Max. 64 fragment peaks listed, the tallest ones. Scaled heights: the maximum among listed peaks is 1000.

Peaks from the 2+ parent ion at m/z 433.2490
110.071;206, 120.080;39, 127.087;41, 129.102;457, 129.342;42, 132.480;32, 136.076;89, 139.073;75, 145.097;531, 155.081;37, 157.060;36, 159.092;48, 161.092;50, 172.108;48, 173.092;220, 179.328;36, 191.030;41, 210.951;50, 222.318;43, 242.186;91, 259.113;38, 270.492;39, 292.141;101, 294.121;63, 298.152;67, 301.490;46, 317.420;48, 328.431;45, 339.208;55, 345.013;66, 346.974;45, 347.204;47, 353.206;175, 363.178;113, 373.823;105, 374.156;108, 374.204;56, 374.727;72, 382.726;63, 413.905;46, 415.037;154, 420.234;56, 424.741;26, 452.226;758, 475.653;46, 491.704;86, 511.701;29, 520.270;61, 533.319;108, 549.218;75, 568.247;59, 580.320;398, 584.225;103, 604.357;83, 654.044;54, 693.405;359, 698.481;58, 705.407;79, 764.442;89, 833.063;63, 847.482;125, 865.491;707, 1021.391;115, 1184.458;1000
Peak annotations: y2 at 161.09, y3 at 298.15, y5 at 452.23, y6 at 580.32, y7 at 693.41, y7 2+ at 347.20, y8 at 764.44, y8 2+ at 382.73, b2 at 173.09, b7 at 705.41, b7 2+ at 353.21, b2-H2O at 155.08, a2 at 145.10, precursor at 865.49, PGH internal at 292.14, PGHA internal at 363.18, KPGH internal at 420.23, H immonium at 110.07
Top hit: TALKPGHAA (firm, 99%)
Molecular formula: C38H64N12O11
Precursor mass error: +2.0 ppm
Matched intensity: 49%
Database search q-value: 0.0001
Taxon: Homo sapiens
Precursor neutral mass: 864.483 Da
Stretches of unproven order: P5-G6

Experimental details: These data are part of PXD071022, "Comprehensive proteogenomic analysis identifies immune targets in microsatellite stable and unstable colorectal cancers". The sample was sourced from Homo sapiens. Sample details: material: primary tumor tissue (colon); clinical group: colorectal adenocarcinoma; extract: HLA class I peptides (W6/32 immunoprecipitation). Enzyme field: none; sample not digested. Source instrument: Orbitrap Ascend.